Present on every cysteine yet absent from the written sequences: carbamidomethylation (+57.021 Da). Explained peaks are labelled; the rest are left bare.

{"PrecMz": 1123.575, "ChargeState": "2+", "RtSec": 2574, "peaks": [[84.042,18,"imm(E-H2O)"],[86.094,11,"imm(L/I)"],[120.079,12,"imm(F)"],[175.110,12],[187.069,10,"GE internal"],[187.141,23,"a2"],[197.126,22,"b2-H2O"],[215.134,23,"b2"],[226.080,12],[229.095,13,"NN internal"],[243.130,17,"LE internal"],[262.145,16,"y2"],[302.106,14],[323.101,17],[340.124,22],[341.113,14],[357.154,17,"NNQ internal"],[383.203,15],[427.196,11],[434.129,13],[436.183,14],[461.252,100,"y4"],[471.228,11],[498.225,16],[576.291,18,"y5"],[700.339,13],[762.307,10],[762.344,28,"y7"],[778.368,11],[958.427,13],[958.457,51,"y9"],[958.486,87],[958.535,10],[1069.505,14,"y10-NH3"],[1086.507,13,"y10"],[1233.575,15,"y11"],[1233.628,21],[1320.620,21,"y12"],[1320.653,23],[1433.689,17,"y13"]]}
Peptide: ITLENNQLSFQPVGEDAQSR
Confidence: confident
Next best: none in contention
Monoisotopic mass: 2245.0975 Da
Cleavages seen: 10 of 19
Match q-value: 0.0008
From protein: Large ribosomal subunit protein uL6 (rplF, P56034)
Observed mass: 2245.135 Da

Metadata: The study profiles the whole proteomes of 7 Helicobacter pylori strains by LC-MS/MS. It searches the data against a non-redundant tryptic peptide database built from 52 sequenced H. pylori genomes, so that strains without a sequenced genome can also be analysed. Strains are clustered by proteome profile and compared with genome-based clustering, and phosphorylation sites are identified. Recorded for this sample: organism: Helicobacter pylori. Digestion enzyme: trypsin.